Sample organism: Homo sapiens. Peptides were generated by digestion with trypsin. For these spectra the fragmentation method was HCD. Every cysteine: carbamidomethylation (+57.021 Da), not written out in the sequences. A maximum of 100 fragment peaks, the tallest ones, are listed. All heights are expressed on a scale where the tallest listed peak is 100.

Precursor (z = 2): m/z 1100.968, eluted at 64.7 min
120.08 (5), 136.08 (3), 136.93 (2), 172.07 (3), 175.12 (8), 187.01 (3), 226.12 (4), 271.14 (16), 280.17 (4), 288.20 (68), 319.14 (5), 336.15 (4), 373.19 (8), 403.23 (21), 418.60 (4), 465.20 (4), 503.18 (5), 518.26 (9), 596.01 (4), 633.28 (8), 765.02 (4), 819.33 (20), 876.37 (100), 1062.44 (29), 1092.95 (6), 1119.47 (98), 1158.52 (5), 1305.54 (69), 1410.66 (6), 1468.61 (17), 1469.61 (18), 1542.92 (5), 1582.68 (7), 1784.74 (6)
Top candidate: VNGFSNNYWGWGGEDDDLR
Confidence: high, 99%
Modifications: none
Matched intensity: 86%
Backbone bonds with an ion: 12 of 18
Protein match: Beta-1,4-galactosyltransferase 4 (B4GALT4, O60513)
Species: Homo sapiens
Peak annotations:
175.12	y1
288.20	y2
403.23	y3
518.26	y4
633.28	y5
819.33	y7
876.37	y8
1062.44	y9
1119.47	y10
1305.54	y11
1468.61	y12
271.14	b3
172.07	internal NG
319.14	internal NGF
120.08	imm F
136.08	imm Y
1469.61	y12 iso1